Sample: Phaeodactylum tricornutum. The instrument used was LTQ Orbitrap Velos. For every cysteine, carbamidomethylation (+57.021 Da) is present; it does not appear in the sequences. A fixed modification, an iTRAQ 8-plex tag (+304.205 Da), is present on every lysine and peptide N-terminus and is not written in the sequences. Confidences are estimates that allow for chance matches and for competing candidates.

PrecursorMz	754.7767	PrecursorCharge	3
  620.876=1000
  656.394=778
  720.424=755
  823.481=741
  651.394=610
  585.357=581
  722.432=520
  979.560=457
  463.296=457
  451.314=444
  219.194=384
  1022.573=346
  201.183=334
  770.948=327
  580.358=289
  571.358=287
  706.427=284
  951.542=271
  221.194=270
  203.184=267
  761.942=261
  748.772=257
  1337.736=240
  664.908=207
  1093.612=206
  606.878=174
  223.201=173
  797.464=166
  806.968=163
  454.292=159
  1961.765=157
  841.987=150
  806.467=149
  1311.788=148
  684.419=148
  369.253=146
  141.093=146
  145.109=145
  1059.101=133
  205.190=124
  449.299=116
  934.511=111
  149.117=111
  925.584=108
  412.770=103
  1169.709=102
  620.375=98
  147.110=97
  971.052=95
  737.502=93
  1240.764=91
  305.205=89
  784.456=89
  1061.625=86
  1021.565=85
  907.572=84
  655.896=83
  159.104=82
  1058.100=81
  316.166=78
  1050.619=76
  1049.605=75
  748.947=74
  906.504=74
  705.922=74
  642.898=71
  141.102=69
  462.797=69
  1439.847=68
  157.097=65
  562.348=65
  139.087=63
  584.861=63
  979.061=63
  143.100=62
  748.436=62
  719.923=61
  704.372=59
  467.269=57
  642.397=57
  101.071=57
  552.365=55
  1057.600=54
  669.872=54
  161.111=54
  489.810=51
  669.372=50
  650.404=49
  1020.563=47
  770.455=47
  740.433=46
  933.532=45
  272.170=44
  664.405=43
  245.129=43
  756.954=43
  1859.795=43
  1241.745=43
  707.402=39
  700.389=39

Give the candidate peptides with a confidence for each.
KSTPFAAQTAAEK
Probability: 0.99

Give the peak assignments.
m/z 620.876: b6 2+
m/z 656.394: b7 2+
m/z 720.424: b8 2+
m/z 823.481: y5
m/z 651.394: y3
m/z 585.357: b5 2+
m/z 722.432: y4
m/z 463.296: b3 2+
m/z 451.314: y1
m/z 1022.573: y7
m/z 770.948: b9 2+
m/z 580.358: y2
m/z 951.542: y6
m/z 761.942: b9-H2O 2+
m/z 748.772: prec-H2O 3+
m/z 1337.736: y10
m/z 1093.612: y8
m/z 797.464: b10-H2O 2+
m/z 806.968: b10 2+ isotope
m/z 454.292: b3-H2O 2+
m/z 841.987: b11 2+
m/z 806.467: b10 2+
m/z 1311.788: b7
m/z 369.253: b1 2+
m/z 934.511: y6-NH3
m/z 925.584: b3
m/z 412.770: b2 2+
m/z 1169.709: b5
m/z 737.502: b1
m/z 1240.764: b6
m/z 907.572: b3-H2O
m/z 316.166: int. PFA
m/z 906.504: b12 2+
m/z 1439.847: b8
m/z 562.348: y2-H2O
m/z 467.269: y6-H2O 2+
m/z 101.071: immonium Q
m/z 669.872: y10 2+ isotope
m/z 669.372: y10 2+
m/z 933.532: y6-H2O
m/z 245.129: int. PF

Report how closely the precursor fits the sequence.
Theoretical m/z = 754.7789, thus error = -2.9 ppm.

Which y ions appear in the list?
y1, y2, y3, y4, y5, y6, y7, y8 and y10.

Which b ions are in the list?
b1, b2, b3, b5, b6, b7, b8, b9, b10, b11 and b12.

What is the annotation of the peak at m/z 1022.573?
m/z 1022.573: y7, the last 7 residues (AQTAAEK), charge 1+.